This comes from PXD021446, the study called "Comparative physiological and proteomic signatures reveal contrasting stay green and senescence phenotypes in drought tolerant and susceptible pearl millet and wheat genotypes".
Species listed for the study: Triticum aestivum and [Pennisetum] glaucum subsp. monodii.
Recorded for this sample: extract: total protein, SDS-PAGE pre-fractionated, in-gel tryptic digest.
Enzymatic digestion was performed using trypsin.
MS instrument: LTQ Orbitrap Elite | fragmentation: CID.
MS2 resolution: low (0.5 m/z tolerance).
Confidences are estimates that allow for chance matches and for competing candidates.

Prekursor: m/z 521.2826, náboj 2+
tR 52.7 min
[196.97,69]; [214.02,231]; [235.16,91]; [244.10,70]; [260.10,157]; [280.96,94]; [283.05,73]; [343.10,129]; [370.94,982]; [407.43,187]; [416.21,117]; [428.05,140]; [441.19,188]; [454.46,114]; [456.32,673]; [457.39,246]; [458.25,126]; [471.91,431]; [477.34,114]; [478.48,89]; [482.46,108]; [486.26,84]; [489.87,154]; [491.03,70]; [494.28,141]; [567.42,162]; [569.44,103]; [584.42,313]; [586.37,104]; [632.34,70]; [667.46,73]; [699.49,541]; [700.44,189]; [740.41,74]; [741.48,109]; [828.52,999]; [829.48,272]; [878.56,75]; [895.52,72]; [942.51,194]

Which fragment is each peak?
260.10 → y2 +LK
456.32 → y4 +PV
584.42 → y5 +Q
699.49 → y6 +D
828.52 → y7 +E
942.51 → y8 +N
471.91 → y8 2+
214.02 → b2 +VN
343.10 → b3 +E
586.37 → b5 +DQ
895.52 → b8 +PVL
567.42 → y5-NH3
196.97 → b2-NH3
441.19 → b4-NH3
878.56 → b8-NH3
457.39 → y4 M+1
700.44 → y6 M+1
829.48 → y7 M+1

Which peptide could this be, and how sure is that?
{"VNEDQPVLK": 0.99}

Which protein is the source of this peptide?
CBS domain-containing protein (CAMPLR22A2D_LOCUS2805, A0A9R1JG43, Triticum aestivum), residues 273 to 281 (other genes whose proteins hold it: 2).

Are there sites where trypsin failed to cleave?
Missed cleavages: none.